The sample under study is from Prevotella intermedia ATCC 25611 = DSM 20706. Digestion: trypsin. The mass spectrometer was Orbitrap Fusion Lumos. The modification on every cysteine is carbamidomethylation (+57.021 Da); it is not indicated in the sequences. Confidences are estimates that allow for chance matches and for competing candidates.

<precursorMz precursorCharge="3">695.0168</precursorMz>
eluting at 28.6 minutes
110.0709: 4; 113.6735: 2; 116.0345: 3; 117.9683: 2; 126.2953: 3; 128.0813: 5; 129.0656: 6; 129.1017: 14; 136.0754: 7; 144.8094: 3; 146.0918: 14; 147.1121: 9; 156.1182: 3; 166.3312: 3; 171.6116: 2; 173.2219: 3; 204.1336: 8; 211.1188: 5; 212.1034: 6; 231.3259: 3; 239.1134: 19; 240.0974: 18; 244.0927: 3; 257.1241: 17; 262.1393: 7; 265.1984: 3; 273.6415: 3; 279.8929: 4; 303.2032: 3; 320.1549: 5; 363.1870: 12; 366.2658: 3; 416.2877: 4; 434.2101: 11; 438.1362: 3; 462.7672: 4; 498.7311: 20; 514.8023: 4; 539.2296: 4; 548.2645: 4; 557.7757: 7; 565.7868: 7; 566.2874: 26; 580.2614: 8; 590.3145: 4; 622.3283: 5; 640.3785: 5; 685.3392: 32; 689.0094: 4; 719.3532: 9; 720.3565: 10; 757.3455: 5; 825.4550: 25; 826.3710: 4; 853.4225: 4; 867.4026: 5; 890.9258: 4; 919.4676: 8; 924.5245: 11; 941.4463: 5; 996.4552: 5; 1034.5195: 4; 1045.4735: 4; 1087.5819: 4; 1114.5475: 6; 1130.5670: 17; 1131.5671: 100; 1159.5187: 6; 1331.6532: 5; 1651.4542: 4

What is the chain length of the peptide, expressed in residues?
It contains 18 residues.

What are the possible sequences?
M[+15.9949]RPHTLDEYVGQSHLVGK, probability 0.99

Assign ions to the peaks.
ion	m/z
y(8)	825.4550
b(8)(2+)	498.7311
y(1)-H2O	129.1017
y(9)	924.5245
b(7)(2+)	434.2101
y(1)	147.1121
y(2)	204.1336
b(9)(2+)	580.2614
imm. Y	136.0754
b(9)	1159.5187
b(8)	996.4552
b(13)-NH3(2+)	757.3455
y(6)	640.3785
b(5)(2+)	320.1549
y(12)	1331.6532
b(7)	867.4026
p-H2O(3+)	689.0094
y(9)(2+)	462.7672
y(10)	1087.5819
b(15)(2+)	890.9258
y(4)	416.2877
imm. H	110.0709
y(3)	303.2032
Probably mixed in: QQPNSIENITDK, 2+, precursor 693.84. Ions: b(2) 257.1241, y(2) 262.1393, y(3) 363.1870, y(5) 590.3145, y(6) 719.3532, y(8) 919.4676, y(10) 1130.5670